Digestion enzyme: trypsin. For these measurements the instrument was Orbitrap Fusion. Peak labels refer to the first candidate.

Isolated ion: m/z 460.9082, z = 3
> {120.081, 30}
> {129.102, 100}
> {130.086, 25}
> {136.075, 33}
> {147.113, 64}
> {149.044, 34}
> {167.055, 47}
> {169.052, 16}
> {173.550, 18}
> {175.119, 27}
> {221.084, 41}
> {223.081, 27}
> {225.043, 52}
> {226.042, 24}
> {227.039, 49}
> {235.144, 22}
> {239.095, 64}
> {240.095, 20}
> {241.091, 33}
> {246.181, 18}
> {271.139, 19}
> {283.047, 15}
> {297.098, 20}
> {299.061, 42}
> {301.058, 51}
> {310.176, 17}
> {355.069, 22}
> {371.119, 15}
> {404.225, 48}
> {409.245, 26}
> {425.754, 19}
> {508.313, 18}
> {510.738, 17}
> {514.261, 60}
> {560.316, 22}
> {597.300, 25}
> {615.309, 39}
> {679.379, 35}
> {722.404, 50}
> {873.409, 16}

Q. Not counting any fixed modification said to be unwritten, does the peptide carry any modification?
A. Negative.

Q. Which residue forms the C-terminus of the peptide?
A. Lysine (K)

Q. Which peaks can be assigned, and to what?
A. y_1+ +K at 147.113, y_2+ +V at 246.181, y_3+ +Y at 409.245, y_4+ +V at 508.313, y_6+ +GN at 679.379, b_4+ at 514.261, b_5+ +T at 615.309, b_8+ +SGN at 873.409, y_1-H2O+ at 129.102, y_1-NH3+ at 130.086, b_5-H2O+ at 597.300, int. GNV at 271.139, Imm-Y at 136.075

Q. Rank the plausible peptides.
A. IREDTSGNVYVK (very high)

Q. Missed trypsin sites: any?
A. Cleavage was missed after R2, for a total of 1.

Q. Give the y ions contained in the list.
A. y1, y2, y3, y4 and y6.